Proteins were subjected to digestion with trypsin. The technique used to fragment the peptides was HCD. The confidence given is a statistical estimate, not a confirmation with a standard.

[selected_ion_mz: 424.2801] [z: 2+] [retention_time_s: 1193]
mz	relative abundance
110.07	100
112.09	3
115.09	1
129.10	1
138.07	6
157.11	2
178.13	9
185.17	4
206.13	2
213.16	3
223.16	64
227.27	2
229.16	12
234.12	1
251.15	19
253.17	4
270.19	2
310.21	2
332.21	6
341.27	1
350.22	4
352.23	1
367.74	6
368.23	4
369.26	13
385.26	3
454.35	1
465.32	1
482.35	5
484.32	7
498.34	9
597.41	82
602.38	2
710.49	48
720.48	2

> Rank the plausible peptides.
HIVIRPL 0.99

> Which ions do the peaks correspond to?
110.07 (immonium H), 112.09 (immonium R-NH3), 185.17 (int(IV-CO)), 213.16 (int(IV)), 223.16 (a2), 229.16 (y2), 251.15 (b2), 270.19 (int(IR)), 310.21 (b5^2), 332.21 (b3-H2O), 350.22 (b3), 368.23 (y3-NH3), 369.26 (int(VIR)), 385.26 (y3), 482.35 (int(IVIR)), 498.34 (y4), 597.41 (y5), 602.38 (b5-NH3), 710.49 (y6)